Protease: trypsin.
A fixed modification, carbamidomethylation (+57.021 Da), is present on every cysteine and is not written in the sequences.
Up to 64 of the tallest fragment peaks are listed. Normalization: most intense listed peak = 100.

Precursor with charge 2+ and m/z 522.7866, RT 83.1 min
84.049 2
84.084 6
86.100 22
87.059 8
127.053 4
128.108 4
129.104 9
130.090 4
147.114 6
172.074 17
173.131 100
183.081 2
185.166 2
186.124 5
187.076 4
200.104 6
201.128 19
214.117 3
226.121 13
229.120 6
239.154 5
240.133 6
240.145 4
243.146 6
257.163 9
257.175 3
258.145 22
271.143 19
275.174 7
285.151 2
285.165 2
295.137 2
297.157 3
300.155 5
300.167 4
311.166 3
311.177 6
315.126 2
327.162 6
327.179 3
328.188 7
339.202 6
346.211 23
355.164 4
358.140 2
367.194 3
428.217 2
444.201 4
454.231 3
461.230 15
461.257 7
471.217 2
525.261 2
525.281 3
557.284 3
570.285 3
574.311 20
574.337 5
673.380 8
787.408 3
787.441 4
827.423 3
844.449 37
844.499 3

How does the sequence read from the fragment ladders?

Precursor at m/z 522.7866 and 2+, hence neutral mass 1043.559 Da.

Reading from the C-terminal end, the y series starts at water plus a proton (19.018):
y1 147.114: +128.096 = K
y2 275.174: +128.060 = Q
y3 346.211: +71.037 = A
y4 461.230: +115.019 = D
y5 574.311: +113.081 = L/I
y6 673.380: +99.069 = V
y7 787.441: +114.061 = N
y8 844.449: +57.008 = G
End of the y ladder to MH+: 200.12 = tentatively L/I + S, or T + V, order unknown

Result: [gap 200.12]GNVLDAQK, incomplete where a mass is shown. Read L as L or I.

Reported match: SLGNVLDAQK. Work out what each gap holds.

200.12: SL, 200.116 by calculation
The whole peptide comes to 1043.561 Da, against 1043.559 measured.

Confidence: near certain, 99%
Annotated peaks: 147.114 [y1], 275.174 [y2], 346.211 [y3], 461.230 [y4], 574.311 [y5], 673.380 [y6], 787.441 [y7], 844.449 [y8], 258.145 [b3], 129.104 [y1-H2O], 257.163 [y2-H2O], 444.201 [y4-NH3], 557.284 [y5-NH3], 328.188 [y6-H2O²⁺], 827.423 [y8-NH3], 240.133 [b3-H2O], 355.164 [b4-NH3], 454.231 [b5-NH3], 173.131 [a2], 172.074 [internal GN], 186.124 [internal NV-CO], 200.104 [internal AQ], 214.117 [internal NV], 229.120 [internal LD], 300.155 [internal LDA], 428.217 [internal LDAQ]